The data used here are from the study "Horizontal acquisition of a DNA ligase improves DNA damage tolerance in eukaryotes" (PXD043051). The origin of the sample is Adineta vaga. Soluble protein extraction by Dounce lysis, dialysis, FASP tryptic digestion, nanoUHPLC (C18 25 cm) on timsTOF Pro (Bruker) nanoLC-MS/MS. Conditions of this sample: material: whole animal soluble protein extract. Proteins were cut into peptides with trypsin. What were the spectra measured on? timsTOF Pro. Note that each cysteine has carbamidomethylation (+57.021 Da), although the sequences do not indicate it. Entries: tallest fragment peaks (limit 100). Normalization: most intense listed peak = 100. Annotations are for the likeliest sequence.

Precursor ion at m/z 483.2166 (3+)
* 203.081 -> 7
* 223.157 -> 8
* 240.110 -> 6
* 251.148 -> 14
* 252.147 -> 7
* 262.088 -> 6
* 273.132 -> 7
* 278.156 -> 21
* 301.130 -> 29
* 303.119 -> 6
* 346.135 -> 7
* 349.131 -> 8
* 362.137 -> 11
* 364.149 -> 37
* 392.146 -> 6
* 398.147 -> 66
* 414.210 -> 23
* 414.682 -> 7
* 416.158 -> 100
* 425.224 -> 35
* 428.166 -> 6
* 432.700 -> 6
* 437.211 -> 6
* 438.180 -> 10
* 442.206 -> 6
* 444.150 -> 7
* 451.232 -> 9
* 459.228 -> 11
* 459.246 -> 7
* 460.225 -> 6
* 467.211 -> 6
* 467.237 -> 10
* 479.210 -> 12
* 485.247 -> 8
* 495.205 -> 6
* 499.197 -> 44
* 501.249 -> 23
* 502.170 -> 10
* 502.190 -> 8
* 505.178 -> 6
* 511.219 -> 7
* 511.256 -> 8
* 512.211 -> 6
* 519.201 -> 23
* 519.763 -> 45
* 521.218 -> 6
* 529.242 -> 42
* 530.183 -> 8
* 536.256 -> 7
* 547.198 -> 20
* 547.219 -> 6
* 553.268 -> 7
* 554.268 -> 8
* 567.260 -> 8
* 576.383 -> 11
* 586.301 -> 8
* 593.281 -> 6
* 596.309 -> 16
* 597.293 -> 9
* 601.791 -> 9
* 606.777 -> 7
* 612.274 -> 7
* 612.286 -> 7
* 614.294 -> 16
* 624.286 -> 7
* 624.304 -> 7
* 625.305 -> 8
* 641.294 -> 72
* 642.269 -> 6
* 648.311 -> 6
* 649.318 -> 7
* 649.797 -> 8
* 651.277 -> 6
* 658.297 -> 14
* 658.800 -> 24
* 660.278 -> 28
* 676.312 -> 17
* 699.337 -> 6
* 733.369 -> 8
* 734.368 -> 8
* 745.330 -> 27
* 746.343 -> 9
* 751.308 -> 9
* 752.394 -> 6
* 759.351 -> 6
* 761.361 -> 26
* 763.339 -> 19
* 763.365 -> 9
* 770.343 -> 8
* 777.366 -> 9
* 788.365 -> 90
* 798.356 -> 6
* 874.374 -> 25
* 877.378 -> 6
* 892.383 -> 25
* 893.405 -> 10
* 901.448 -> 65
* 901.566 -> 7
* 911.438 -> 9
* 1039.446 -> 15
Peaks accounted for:
| m/z | ion |
|---|---|
| 416.158 | int(DYH) |
| 788.365 | y6 |
| 641.294 | y5 |
| 901.448 | y7 |
| 519.763 | y8++ |
| 529.242 | int(DYHL) |
| 364.149 | int(FSE) |
| 425.224 | y3 |
| 660.278 | b5 |
| 658.800 | y10++ |
| 519.201 | a4 |
| 278.156 | y2 |
| 547.198 | b4 |
| 451.232 | y7++ |
| 649.797 | y10-H2O++ |
| 770.343 | y6-H2O |
| 554.268 | y4 |
| 511.219 | int(FSEF) |
| 536.256 | y4-H2O |
| 512.211 | b8++ |
| 642.269 | b5-H2O |
| 651.277 | b10++ |
Peptide call: MDYHLFSEFMK
Assignment confidence: 99%
Alternative assignments: none
PTMs: none | Error: -2.2 ppm | Order taken from the database: D2-Y3